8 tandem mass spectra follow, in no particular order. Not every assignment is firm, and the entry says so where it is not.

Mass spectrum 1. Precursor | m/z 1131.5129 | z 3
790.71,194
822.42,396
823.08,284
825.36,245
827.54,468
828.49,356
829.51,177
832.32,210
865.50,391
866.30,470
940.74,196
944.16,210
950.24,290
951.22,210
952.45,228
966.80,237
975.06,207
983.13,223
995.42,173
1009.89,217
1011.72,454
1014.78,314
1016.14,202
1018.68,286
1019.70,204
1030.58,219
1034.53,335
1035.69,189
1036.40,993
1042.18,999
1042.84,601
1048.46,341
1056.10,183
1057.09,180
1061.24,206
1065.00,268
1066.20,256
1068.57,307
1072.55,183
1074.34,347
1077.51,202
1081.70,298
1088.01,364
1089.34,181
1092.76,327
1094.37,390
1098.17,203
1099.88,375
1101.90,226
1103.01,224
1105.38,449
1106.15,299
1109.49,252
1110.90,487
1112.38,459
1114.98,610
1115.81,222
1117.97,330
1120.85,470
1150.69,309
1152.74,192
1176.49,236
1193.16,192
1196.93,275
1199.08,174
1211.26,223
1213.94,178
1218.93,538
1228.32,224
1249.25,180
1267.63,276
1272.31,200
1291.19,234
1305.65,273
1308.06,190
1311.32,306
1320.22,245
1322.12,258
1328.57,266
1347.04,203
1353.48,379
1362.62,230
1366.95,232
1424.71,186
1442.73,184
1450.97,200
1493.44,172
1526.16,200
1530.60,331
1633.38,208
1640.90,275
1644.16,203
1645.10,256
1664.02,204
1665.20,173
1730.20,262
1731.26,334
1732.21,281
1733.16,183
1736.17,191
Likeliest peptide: unknown

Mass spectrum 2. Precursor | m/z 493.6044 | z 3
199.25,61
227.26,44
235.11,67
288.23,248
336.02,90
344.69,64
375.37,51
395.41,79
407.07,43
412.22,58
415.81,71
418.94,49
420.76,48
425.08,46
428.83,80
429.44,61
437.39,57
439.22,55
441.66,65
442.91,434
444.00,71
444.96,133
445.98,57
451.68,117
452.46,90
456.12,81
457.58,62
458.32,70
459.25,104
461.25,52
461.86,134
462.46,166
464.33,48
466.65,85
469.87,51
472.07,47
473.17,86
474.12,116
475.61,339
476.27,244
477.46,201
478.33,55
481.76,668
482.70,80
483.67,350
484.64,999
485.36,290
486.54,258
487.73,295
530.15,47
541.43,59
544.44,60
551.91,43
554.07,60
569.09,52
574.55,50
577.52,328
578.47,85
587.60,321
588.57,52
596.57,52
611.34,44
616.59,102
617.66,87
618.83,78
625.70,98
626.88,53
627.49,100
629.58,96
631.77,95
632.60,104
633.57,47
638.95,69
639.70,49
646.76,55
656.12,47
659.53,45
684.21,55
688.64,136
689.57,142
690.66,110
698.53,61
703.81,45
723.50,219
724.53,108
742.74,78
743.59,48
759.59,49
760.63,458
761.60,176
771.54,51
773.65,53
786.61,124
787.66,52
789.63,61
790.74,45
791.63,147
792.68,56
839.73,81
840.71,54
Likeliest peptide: not identified

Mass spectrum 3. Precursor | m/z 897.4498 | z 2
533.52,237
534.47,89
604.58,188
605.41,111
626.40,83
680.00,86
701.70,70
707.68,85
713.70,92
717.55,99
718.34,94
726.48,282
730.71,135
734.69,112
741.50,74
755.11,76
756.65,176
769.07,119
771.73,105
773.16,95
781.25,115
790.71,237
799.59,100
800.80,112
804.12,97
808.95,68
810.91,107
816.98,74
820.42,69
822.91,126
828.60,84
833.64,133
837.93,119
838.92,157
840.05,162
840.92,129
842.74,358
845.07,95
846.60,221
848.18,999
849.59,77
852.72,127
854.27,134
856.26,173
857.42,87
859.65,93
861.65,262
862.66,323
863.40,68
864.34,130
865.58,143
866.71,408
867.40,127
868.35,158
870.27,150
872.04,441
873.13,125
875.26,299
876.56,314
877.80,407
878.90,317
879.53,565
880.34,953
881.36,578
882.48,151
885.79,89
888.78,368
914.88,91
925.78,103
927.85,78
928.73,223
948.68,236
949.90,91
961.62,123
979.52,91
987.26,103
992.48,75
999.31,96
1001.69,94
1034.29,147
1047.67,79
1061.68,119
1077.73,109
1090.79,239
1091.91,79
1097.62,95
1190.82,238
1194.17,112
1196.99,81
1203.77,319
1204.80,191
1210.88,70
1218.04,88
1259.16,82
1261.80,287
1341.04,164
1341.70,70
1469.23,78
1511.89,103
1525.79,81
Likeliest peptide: none found

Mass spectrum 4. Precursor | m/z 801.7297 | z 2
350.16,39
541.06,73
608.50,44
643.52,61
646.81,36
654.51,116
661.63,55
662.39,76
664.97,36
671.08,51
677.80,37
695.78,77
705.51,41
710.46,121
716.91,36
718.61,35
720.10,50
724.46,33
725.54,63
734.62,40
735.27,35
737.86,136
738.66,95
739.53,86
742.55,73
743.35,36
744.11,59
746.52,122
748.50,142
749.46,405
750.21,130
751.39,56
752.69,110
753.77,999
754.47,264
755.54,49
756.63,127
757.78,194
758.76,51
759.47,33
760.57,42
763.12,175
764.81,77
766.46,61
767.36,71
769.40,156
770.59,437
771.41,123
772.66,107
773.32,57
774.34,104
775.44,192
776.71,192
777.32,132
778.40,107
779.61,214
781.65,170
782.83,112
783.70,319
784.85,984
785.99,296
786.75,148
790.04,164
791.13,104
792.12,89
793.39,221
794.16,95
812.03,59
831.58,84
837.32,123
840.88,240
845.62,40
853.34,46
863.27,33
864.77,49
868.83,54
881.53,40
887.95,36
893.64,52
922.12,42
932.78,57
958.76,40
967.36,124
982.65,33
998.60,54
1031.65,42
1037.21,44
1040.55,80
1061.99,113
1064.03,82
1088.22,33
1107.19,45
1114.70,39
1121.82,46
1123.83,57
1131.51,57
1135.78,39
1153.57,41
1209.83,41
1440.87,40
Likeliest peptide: no peptide assigned

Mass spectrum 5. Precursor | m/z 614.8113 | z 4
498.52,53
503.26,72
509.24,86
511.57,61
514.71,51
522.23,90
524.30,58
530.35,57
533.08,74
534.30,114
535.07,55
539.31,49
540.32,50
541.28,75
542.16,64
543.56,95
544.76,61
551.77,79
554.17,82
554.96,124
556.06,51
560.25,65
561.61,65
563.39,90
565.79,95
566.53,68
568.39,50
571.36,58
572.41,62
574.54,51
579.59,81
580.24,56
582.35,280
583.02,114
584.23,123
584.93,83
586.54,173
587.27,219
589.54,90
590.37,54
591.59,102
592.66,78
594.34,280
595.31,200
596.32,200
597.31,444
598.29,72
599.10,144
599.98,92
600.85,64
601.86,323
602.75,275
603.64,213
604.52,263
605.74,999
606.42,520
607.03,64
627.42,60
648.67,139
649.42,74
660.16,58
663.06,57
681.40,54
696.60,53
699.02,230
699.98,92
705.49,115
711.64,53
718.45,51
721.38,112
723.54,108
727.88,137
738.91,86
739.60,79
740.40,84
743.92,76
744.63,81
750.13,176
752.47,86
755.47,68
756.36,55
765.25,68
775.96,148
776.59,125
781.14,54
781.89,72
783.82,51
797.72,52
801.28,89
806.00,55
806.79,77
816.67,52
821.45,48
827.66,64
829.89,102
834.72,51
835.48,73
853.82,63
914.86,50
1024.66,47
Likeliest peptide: EM[Oxidation]ANKPSASQTAGTAGHISEALIR
Confidence in the match: 0.55
Fragment annotation:
ion	m/z
y13^2	648.67
y14^2	699.02

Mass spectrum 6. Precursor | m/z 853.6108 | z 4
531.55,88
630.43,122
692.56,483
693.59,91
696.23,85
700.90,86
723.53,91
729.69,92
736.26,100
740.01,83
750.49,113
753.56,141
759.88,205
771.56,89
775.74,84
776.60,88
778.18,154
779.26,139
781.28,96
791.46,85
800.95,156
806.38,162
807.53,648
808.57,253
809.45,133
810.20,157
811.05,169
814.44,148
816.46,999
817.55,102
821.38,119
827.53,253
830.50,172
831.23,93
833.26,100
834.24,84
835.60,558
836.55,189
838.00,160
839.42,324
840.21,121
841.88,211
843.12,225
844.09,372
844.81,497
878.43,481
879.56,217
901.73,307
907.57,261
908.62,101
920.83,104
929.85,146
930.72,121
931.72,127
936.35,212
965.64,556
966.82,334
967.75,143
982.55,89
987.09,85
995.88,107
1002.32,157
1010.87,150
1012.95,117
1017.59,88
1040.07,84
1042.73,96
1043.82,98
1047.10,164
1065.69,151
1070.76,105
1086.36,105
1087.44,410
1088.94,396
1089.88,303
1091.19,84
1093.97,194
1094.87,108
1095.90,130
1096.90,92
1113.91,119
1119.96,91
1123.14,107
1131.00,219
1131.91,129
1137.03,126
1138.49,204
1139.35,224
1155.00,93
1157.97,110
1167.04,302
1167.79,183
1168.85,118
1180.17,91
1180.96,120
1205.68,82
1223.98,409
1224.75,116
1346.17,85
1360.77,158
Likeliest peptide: unassigned

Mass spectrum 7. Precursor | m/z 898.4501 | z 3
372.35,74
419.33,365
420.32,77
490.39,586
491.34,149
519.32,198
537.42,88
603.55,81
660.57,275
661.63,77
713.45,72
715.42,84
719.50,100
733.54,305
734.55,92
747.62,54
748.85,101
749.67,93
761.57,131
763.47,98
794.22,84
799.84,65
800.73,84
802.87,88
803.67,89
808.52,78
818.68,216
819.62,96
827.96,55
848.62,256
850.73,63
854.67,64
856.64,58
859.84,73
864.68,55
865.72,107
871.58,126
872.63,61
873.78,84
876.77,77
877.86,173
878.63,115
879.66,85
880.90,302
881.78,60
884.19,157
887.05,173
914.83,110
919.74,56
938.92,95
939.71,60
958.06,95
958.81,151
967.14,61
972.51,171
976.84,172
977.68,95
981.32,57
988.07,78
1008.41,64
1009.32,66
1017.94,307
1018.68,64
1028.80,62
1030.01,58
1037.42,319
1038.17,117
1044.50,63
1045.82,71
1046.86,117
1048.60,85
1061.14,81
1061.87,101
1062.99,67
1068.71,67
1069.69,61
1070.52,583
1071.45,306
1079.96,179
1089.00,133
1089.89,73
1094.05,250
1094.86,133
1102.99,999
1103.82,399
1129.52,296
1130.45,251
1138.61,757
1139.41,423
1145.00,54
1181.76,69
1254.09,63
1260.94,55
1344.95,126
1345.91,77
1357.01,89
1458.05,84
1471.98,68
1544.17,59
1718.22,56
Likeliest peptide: unknown

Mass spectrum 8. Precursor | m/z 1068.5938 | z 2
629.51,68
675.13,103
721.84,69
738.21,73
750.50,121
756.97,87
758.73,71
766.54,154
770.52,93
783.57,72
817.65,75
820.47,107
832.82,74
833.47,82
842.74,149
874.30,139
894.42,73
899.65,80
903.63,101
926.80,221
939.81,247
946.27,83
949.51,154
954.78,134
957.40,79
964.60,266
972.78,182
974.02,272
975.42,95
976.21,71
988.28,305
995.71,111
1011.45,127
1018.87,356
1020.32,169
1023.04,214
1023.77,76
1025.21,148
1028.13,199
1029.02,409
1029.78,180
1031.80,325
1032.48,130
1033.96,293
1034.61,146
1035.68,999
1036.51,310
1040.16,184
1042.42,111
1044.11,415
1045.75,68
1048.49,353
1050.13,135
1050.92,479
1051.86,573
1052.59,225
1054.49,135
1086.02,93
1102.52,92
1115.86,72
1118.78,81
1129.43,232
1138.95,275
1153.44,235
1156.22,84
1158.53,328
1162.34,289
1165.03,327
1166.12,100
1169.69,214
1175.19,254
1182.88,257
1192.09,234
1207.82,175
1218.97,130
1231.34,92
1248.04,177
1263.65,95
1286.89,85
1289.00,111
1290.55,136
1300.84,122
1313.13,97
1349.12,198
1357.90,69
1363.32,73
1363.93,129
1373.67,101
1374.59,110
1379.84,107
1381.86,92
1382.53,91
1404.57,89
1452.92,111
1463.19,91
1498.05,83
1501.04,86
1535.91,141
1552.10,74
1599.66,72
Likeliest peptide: no reliable match

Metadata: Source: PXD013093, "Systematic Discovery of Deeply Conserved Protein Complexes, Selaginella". The analysed material came from Selaginella moellendorffii. Protease: trypsin. Instrument | Orbitrap Fusion Lumos. Low-resolution MS/MS; allow 0.5 m/z on fragment masses.